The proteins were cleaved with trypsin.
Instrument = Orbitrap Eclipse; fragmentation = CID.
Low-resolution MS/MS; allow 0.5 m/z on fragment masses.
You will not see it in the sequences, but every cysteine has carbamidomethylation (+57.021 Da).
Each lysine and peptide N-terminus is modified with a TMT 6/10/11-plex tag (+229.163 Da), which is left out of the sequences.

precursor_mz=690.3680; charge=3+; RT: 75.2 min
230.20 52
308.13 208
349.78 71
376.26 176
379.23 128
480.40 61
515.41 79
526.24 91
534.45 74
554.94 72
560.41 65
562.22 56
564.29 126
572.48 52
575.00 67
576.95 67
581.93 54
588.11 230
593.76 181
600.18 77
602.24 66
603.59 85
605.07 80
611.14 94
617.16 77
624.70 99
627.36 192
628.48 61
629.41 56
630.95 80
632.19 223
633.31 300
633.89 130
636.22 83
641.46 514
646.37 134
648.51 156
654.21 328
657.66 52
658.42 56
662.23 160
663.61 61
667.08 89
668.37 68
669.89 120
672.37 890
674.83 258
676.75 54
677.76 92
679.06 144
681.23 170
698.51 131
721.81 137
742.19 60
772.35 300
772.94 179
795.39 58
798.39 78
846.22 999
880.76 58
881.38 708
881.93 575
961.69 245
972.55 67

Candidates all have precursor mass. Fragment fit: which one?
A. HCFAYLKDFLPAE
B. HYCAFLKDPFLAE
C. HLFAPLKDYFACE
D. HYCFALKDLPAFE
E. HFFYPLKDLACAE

HLFAPLKDYFACE (C). Per candidate, the matched b and y ions number 4 for A, 1 for B, 14 for C, 2 for D and 4 for E.

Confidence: 99%
Marked peaks: b10^2 846.22, b11^2 881.38, b12^3 641.46, b7^2 633.31, b9^2 772.35, b12^2 961.69, y2 308.13, b3 627.36, y10^2 721.81, b4 698.51, y3 379.23, y4 526.24, b4^2 349.78, b2 480.40, b3 13C 628.48